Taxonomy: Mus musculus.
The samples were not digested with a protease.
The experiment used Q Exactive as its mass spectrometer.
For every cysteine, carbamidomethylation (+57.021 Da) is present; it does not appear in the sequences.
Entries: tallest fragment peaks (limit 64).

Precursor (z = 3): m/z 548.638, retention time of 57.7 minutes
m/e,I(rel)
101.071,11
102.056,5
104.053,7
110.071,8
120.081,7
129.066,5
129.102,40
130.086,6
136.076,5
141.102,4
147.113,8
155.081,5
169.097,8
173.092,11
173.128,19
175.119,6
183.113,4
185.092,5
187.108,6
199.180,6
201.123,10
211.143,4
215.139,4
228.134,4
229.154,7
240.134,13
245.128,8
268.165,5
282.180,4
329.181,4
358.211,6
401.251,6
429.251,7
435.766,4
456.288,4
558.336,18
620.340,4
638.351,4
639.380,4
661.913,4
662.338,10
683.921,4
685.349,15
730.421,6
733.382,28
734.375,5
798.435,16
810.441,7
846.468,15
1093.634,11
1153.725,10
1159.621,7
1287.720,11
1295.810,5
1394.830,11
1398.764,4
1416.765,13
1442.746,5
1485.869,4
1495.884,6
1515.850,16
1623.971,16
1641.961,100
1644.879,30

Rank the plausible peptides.
GAVEKAEIIADKQSGK - 0.99

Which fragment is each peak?
ion	m/z
a2	101.07
Imm-E	102.06
b2	129.07
y1-H2O	129.10
y1-NH3	130.09
y1	147.11
y2-NH3	187.11
b3	228.13
int EKA	329.18
y6	662.34
b7	685.35
y7	733.38
b8	798.44
y8	846.47
y11	1159.62
y12	1287.72
y13-H2O	1398.76
y13	1416.77
y14	1515.85

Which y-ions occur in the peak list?
y1, y6, y7, y8, y11, y12, y13 and y14.